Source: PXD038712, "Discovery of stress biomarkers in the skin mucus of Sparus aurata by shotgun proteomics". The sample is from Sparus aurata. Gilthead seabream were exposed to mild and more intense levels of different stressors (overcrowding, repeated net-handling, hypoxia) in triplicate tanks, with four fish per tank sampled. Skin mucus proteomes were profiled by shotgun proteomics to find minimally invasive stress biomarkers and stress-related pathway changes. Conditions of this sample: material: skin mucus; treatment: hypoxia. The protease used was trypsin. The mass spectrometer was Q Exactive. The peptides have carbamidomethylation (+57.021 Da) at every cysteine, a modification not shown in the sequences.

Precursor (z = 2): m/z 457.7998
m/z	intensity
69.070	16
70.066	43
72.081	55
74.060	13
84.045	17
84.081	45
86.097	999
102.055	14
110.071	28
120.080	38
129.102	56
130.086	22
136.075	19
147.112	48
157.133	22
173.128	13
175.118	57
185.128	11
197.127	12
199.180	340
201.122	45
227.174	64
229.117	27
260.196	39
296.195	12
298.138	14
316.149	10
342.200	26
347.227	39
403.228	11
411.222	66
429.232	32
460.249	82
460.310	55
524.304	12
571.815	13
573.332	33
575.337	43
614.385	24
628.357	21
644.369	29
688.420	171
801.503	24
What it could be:
  LILDLSIK, very high
Precursor mass error: +0.2 ppm
Measured neutral mass: 913.585 Da
Order not shown by the fragments: none
Ions assigned:
mz,ion
84.081,immonium K-17
86.097,immonium L/I
129.102,y1-18
130.086,y1-17
147.112,y1
173.128,internal LS-28
199.180,a2
201.122,internal LS
227.174,b2
229.117,internal LD
260.196,y2
298.138,internal DLS-18
316.149,internal DLS
342.200,internal ILD
347.227,y3
429.232,internal LDLS
460.310,y4
575.337,y5
688.420,y6
801.503,y7
Likely also present: KLSTIALALGVER/3 at m/z 457.62, with y1 175.118, y3 403.228, y4 460.249, y5 573.332, b6 614.385, y6 644.369